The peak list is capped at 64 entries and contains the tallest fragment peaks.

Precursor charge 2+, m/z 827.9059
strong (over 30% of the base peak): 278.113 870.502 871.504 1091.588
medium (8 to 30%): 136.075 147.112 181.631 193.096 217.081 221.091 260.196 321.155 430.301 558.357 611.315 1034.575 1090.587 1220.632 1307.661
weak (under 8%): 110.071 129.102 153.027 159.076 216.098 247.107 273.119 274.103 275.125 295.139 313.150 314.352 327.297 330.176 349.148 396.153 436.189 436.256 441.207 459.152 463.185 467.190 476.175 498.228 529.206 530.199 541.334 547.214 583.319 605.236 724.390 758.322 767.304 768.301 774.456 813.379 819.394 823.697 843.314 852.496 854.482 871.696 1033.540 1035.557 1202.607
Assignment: GYGASEGYPSQQGIIK
Match confidence: 99%
Chemical formula: C73H111N19O25
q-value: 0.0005
Order not shown by the fragments: G1-Y2, S5-E6, G7-Y8, P9-Q11, G13-I14
Peak annotations:
y1 +K 147.11
y2 +I 260.20
y4 +GI 430.30
y5 +Q 558.36
y8 +PSQ 870.50
y10 +GY 1090.59
b2 +GY 221.09
b3 +G 278.11
b4 +A 349.15
y1-18 129.10
y5-17 541.33
y8-18 852.50
y11-17 1202.61
b6-18 547.21
b8-18 767.30
a2 193.10
a4 321.16
precursor-17^2 819.39
int AS 159.08
int SQ 216.10
int SE 217.08
int SEG 274.10
int PSQ-18 295.14
int PSQ 313.15
int PSQQ 441.21
int PSQQG 498.23
int PSQQGI 611.32
Y immonium 136.08

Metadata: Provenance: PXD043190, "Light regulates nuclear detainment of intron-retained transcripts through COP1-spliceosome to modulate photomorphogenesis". The sample derives from Arabidopsis thaliana. Experimental condition: genotype: DCS3 overexpression (HA tag); treatment: immunoprecipitation bait DCS3 (HA tag). Enzymatic digestion was performed using trypsin. Peptides were fragmented with HCD and the spectra were recorded on Orbitrap Fusion.